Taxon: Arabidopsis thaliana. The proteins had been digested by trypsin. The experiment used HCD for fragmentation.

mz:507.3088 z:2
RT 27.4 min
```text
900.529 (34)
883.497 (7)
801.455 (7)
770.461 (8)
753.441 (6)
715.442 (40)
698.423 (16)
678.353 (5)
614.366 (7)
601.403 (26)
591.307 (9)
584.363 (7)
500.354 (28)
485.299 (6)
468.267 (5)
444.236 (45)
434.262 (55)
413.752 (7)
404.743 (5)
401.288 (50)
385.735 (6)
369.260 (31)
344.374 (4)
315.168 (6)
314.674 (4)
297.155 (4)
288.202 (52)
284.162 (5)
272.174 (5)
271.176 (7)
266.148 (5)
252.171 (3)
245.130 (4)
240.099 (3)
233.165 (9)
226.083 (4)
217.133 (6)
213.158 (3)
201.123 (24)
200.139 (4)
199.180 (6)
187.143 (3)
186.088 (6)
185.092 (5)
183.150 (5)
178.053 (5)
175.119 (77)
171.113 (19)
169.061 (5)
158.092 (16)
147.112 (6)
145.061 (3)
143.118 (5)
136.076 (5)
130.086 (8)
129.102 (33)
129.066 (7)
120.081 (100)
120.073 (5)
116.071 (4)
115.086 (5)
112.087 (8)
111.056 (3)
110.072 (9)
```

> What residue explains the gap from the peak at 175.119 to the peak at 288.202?
The gap comes to 113.083. The residue that fits is leucine or isoleucine (L/I), residue mass 113.084.

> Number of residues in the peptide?
The peptide has 9 residues.

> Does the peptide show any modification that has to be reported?
No modifications to list.

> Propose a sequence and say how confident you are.
LGQNTVLLR (very high)

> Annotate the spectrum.
ion	m/z
y1	175.119
y2	288.202
y3	401.288
y6	715.442
y8	900.529
y4	500.354
y5	601.403
internal-TV	201.123
b2	171.113
y6-17	698.423
y1-17	158.092
Imm-R-17	112.087
a3	271.176
y8-17	883.497
internal-NTV	315.168
internal-GQ	186.088
a2	143.118
internal-NTV-18	297.155
internal-VL	213.158

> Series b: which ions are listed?
b2.

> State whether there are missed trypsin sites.
No missed cleavages.

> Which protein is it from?
Large ribosomal subunit protein eL18y (RPL18B, P42791), residues 131 to 139; the same sequence is also encoded elsewhere (other genes: 4).

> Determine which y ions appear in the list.
y1, y2, y3, y4, y5, y6 and y8.